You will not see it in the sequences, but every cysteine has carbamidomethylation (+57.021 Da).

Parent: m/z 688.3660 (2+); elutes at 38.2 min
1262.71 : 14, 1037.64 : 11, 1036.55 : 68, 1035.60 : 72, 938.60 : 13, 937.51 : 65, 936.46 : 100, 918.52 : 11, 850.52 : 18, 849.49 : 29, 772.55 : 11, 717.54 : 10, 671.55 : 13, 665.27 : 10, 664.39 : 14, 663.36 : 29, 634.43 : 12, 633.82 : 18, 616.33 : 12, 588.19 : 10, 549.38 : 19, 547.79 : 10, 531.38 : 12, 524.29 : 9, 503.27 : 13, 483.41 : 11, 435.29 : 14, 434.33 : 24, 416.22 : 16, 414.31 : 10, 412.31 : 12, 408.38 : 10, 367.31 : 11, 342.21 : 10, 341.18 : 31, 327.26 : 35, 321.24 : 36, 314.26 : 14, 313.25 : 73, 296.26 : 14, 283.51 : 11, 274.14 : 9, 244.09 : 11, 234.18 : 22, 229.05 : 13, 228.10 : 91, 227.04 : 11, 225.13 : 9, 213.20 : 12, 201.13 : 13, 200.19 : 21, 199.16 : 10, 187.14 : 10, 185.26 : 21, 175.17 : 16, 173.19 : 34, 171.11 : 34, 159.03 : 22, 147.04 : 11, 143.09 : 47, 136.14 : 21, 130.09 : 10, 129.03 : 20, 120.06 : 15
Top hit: LGGIVSWNDLSSK [99%]
Modified residues: none
Precursor error: +2.3 ppm
Share of listed intensity explained: 56%
Backbone bonds with an ion: 12 of 12
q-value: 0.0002
Source protein: Outer membrane protein A (ompA, P57414)
Precursor neutral mass: 1374.717 Da
Order not shown by the fragments: none
Fragment assignments: y8 = 936.46, b3 = 228.10, a4 = 313.25, y9 = 1035.60, y8+i = 937.51, a2 = 143.09, y3 = 321.24, b2 = 171.11, b4 = 341.18, y6 = 663.36, y7 = 849.49, y4 = 434.33, y2 = 234.18, W immonium = 159.03, a3 = 200.19, y5 = 549.38, y7+i = 850.52, y4-H2O or y7-H2O²⁺ = 416.22, y6+i = 664.39, y12 = 1262.71, a5 = 412.31, y1 = 147.04

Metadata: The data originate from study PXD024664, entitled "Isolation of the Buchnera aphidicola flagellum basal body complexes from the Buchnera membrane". Organism of origin: Buchnera aphidicola str. APS (Acyrthosiphon pisum). Conditions of this sample: strain: APS (symbiont of Acyrthosiphon pisum); material: Buchnera cells isolated from pea aphids; host: Acyrthosiphon pisum line LSR1, 4th instar. The protease here was trypsin. The data come from Orbitrap Fusion. Fragment m/z values are accurate only to about 0.5.